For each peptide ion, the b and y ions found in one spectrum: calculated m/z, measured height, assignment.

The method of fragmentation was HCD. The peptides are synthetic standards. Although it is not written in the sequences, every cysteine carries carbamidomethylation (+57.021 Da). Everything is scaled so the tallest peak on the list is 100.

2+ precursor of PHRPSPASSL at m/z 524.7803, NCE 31
110.071 | 14 [imm H]
132.102 | 51 [y1+]
219.134 | 100 [y2+]
235.119 | 29 [b2+]
372.201 | 95 [b7++]
391.220 | 70 [b3+]
415.717 | 100 [b8++]
459.233 | 38 [b9++]
474.256 | 26 [y5+]
476.254 | 37 [y9++]
575.305 | 43 [b5+]
658.341 | 40 [y7+]
743.395 | 88 [b7+]
814.442 | 57 [y8+]
830.427 | 72 [b8+]
951.501 | 61 [y9+]

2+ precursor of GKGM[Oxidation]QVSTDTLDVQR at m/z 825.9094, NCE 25
175.119 | 12 [y1+]
186.124 | 12 [b2+]
303.178 | 10 [y2+]
390.181 | 12 [b4+]
402.246 | 51 [y3+]
517.273 | 16 [y4+]
518.239 | 11 [b5+]
617.308 | 42 [b6+]
704.340 | 7 [b7+]
731.405 | 47 [y6+]
733.351 | 18 [y13++]
797.399 | 6 [y14++]
805.387 | 5 [b8+]
846.432 | 17 [y7+]
920.414 | 23 [b9+]
947.479 | 23 [y8+]
1034.511 | 100 [y9+]
1133.580 | 26 [y10+]
1134.546 | 16 [b11+]
1249.573 | 29 [b12+]
1261.638 | 13 [y11+]
1348.641 | 5 [b13+]
1465.695 | 12 [y13+]

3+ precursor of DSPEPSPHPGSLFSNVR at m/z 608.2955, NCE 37
175.119 | 9 [y1+]
203.066 | 8 [b2+]
475.262 | 5 [y4+]
488.764 | 10 [y9++]
557.294 | 8 [y10++]
605.820 | 11 [y11++]
622.331 | 7 [y5+]
649.336 | 2 [y12++]
697.862 | 17 [y13++]
735.415 | 2 [y6+]
822.447 | 7 [y7+]
879.468 | 13 [y8+]
976.521 | 100 [y9+]
1113.580 | 6 [y10+]
1210.633 | 5 [y11+]

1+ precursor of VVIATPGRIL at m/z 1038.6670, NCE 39
199.144 | 100 [b2+]
245.186 | 4 [y2+]
312.228 | 60 [b3+]
383.265 | 22 [b4+]
401.287 | 6 [y3+]
458.309 | 3 [y4+]
484.313 | 4 [b5+]
555.361 | 40 [y5+]
638.387 | 3 [b7+]
656.409 | 6 [y6+]
727.446 | 5 [y7+]
794.488 | 21 [b8+]
840.530 | 2 [y8+]
907.572 | 5 [b9+]

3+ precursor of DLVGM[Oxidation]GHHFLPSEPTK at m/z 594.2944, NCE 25
147.113 | 2 [y1+]
229.118 | 54 [b2+]
328.187 | 7 [b3+]
329.674 | 4 [y6++]
345.213 | 8 [y3+]
385.208 | 1 [b4+]
505.729 | 5 [b9++]
528.280 | 2 [y9++]
562.271 | 8 [b10++]
596.809 | 1 [y10++]
625.320 | 5 [y11++]
658.341 | 22 [y6+]
698.838 | 5 [y12++]
718.835 | 5 [b13++]
727.348 | 100 [y13++]
771.425 | 3 [y7+]
776.882 | 99 [y14++]
918.493 | 3 [y8+]
1055.552 | 2 [y9+]

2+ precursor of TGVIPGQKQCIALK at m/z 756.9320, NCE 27
147.113 | 5 [y1+]
159.076 | 3 [b2+]
258.145 | 73 [b3+]
260.197 | 5 [y2+]
331.234 | 5 [y3+]
371.229 | 15 [b4+]
468.282 | 1 [b5+]
523.295 | 2 [y9++]
571.821 | 100 [y10++]
604.349 | 2 [y5+]
627.337 | 2 [b12++]
628.363 | 23 [y11++]
677.897 | 2 [y12++]
706.408 | 1 [y13++]
732.407 | 4 [y6+]
860.502 | 4 [y7+]
988.561 | 1 [y8+]
1045.582 | 6 [y9+]
1142.635 | 90 [y10+]
1182.630 | 2 [b11+]
1253.667 | 3 [b12+]
1255.719 | 3 [y11+]

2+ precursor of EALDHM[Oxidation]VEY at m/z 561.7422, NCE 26
182.081 | 100 [y1+]
201.087 | 15 [b2+]
311.124 | 10 [y2+]
314.171 | 2 [b3+]
357.150 | 2 [b6++]
406.684 | 3 [b7++]
461.702 | 3 [y7++]
471.205 | 17 [b8++]
566.257 | 4 [b5+]
713.292 | 11 [b6+]
809.313 | 9 [y6+]
812.361 | 46 [b7+]
922.398 | 14 [y7+]
941.403 | 59 [b8+]
993.435 | 5 [y8+]

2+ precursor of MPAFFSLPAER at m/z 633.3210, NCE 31
175.119 | 13 [y1+]
229.101 | 15 [b2+]
300.138 | 52 [b3+]
375.199 | 2 [y3+]
447.206 | 14 [b4+]
472.251 | 50 [y4+]
567.801 | 47 [y10++]
585.336 | 20 [y5+]
594.274 | 6 [b5+]
672.367 | 75 [y6+]
819.436 | 100 [y7+]
966.504 | 83 [y8+]
1037.542 | 62 [y9+]
1134.594 | 22 [y10+]

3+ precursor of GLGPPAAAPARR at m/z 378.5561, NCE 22
171.113 | 9 [b2+]
228.134 | 2 [b3+]
356.714 | 1 [y7++]
405.241 | 28 [y8++]
453.767 | 13 [y9++]
482.278 | 100 [y10++]

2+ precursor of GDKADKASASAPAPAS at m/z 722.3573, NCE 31
177.087 | 2 [y2+]
274.140 | 100 [y3+]
301.151 | 2 [b3+]
345.177 | 4 [y4+]
442.230 | 23 [y5+]
487.215 | 4 [b5+]
501.746 | 4 [b11++]
513.267 | 3 [y6+]
550.273 | 7 [b12++]
572.286 | 2 [y13++]
585.791 | 18 [b13++]
615.310 | 3 [b6+]
634.318 | 8 [b14++]
669.836 | 10 [b15++]
686.347 | 3 [b7+]
773.379 | 2 [b8+]
844.416 | 6 [b9+]
931.448 | 5 [b10+]
957.500 | 1 [y11+]
1002.485 | 31 [b11+]
1099.538 | 3 [b12+]
1143.564 | 2 [y13+]
1170.575 | 53 [b13+]

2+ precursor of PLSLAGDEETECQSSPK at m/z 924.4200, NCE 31
147.113 | 9 [y1+]
211.144 | 47 [b2+]
244.166 | 44 [y2+]
298.176 | 85 [b3+]
331.198 | 18 [y3+]
411.260 | 18 [b4+]
418.230 | 15 [y4+]
482.297 | 12 [b5+]
546.288 | 13 [y5+]
706.319 | 23 [y6+]
835.361 | 16 [y7+]
936.409 | 30 [y8+]
1065.452 | 23 [y9+]
1194.494 | 35 [y10+]
1309.521 | 23 [y11+]
1366.543 | 100 [y12+]
1437.580 | 80 [y13+]
1550.664 | 23 [y14+]
1637.696 | 37 [y15+]

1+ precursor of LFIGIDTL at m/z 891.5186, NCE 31
261.160 | 100 [b2+]
348.177 | 12 [y3+]
374.244 | 15 [b3+]
431.265 | 78 [b4+]
461.261 | 3 [y4+]
518.282 | 7 [y5+]
544.349 | 9 [b5+]
631.366 | 18 [y6+]
659.376 | 4 [b6+]
760.424 | 4 [b7+]
778.435 | 3 [y7+]